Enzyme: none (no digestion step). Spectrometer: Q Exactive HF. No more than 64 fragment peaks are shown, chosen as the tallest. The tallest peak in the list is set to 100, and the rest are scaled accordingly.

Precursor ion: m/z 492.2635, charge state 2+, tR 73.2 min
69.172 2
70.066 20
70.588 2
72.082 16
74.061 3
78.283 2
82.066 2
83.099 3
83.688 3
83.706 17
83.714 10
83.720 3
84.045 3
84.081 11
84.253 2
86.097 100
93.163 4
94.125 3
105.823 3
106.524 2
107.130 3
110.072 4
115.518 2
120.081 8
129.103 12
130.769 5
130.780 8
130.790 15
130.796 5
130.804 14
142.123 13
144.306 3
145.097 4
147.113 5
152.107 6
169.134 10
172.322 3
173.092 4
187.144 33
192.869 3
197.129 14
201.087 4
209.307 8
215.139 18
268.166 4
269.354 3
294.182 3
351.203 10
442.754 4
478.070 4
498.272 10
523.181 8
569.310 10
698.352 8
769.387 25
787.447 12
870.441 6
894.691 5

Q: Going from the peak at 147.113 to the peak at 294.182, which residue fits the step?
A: Between the peaks lies a gap of 147.069, matching phenylalanine (F), for which the residue mass is 147.068.

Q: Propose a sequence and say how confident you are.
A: LTAEAFGFK (confident)

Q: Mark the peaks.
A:
74.061	immonium T
84.045	immonium E-H2O
84.081	immonium K-NH3
86.097	immonium L/I
120.081	immonium F
129.103	y1-H2O
145.097	TA-CO internal
147.113	y1
173.092	TA internal
187.144	a2
197.129	b2-H2O
201.087	AE internal
215.139	b2
268.166	b3-H2O
294.182	y2
351.203	y3
498.272	y4
569.310	y5
698.352	y6
769.387	y7
870.441	y8

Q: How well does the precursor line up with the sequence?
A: The m/z should be 492.2635 in theory, so the error is +0.1 ppm.

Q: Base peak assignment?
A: The signal at m/z 86.097 is annotated immonium L/I: the immonium ion of leucine or isoleucine.

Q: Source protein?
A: Fascin (FSCN1, Q16658), residues 24 to 32.

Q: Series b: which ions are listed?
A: b2.